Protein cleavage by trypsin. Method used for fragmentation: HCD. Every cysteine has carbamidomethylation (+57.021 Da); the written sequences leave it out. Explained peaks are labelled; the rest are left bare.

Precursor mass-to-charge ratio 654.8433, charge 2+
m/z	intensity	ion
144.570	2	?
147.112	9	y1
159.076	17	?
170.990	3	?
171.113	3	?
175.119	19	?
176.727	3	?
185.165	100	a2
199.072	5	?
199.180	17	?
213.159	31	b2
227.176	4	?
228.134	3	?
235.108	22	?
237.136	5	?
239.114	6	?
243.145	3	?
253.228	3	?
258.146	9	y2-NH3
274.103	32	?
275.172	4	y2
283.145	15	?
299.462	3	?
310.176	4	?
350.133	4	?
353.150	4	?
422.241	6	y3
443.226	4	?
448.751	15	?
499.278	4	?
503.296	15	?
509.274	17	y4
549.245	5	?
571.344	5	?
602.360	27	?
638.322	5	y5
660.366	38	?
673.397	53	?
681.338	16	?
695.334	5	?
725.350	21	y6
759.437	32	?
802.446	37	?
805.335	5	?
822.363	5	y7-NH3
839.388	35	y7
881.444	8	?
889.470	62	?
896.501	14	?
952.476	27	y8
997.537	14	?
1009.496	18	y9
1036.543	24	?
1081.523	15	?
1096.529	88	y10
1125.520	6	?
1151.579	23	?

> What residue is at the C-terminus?
It is lysine (K).

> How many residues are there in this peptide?
Its length is 12 residues.

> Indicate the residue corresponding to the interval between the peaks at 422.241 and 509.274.
The residue matching the gap of 87.033 is serine (S), residue mass 87.032.

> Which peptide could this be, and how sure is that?
#1 LVSGLNSESFQK: 99%
Apparently also in the isolation window: SADFSEAVQTVR (2+, m/z 655.32): b2 at 159.08; y1 at 175.12; b3 at 274.10; y4 at 503.30; y5 at 602.36; y6 at 673.40; y7 at 802.45; y8 at 889.47; y9 at 1036.54; y10 at 1151.58